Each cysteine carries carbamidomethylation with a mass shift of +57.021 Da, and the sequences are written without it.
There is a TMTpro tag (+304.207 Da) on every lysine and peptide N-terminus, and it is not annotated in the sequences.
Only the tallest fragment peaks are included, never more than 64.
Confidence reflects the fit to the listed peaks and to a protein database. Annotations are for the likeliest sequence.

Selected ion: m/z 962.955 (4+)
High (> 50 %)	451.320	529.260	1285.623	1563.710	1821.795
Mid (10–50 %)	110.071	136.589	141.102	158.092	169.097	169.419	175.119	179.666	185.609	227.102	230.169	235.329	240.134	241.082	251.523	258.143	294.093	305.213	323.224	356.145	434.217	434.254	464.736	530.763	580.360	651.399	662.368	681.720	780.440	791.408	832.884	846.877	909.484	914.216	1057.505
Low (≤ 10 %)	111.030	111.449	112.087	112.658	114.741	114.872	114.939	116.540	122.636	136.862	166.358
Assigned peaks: 110.071 immonium H | 141.102 internal PA-CO | 169.097 internal PA | 227.102 internal PE | 240.134 internal APA | 305.213 cleaved tag | 356.145 internal PEE | 434.254 b1 | 451.320 y1 | 464.736 b5++ | 529.260 b6++ | 580.360 y2 | 651.399 y3 | 662.368 b3 | 780.440 y4 | 791.408 b4 | 846.877 b11++ | 909.484 y5 | 1057.505 b6 | 1285.623 b8 | 1563.710 b10 | 1821.795 b12
First choice: ELDEHELDYDEEVPEEPAPAAQEEEAEK
How sure: almost certain, 99%
Elemental formula: C153[13C]14H252N34[15N]4O65
Share of listed intensity explained: 68%
Bond coverage: 14 of 27
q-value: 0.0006
Protein match: Zinc finger CCCH domain-containing protein 18 (Zc3h18, Q0P678)
Organism: Mus musculus
Observed mass: 3847.791 Da

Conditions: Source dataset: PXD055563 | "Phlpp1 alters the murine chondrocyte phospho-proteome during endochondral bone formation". In terms of species, the sample is from Mus musculus. Sample conditions: material: chondrocytes; extract: total protein (unenriched); fraction: 09. Enzyme used for proteolysis: trypsin. Instrument = Orbitrap Fusion Lumos.